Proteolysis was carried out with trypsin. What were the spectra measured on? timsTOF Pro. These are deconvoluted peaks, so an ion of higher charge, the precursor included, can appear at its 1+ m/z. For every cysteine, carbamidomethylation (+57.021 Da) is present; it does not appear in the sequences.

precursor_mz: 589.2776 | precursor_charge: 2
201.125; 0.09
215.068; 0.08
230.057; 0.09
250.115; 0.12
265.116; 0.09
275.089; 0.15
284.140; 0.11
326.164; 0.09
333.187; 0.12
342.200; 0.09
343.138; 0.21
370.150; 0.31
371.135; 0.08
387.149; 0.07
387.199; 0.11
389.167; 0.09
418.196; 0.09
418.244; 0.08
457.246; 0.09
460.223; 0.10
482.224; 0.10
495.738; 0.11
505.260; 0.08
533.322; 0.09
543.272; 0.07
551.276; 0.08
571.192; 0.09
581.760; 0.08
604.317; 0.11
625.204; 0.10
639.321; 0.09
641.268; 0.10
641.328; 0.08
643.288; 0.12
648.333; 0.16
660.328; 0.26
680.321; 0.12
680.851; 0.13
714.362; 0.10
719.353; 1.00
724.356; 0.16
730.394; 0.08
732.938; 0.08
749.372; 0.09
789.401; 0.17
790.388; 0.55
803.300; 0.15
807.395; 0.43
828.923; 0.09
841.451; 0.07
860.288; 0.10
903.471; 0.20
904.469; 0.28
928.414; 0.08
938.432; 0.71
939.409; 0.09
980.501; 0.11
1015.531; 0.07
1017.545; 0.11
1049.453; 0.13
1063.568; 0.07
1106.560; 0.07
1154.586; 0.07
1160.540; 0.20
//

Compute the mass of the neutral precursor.
It is 1176.541 Da, since (m/z − 1.00728) × 2 gives that value.

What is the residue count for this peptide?
10 residues.

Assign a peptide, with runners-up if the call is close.
CNLADVLCGR [very strong, 99%]

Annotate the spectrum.
ion	m/z
b3-18	370.150
b3-17	371.135
y4	505.260
y5	604.317
y6	719.353
y7	790.388
y8	903.471
b8-18	928.414

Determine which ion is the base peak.
Peak at m/z 719.353, assigned y6: the last 6 residues (DVLCGR), charge 1+.

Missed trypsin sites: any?
No missed cleavages.

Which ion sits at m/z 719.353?
At m/z 719.353 the ion is y6, which denotes the last 6 residues (DVLCGR), charge 1+.

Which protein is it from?
A disintegrin and metallopeptidase domain 34 (Adam34, A2RSG8), residues 554 to 563.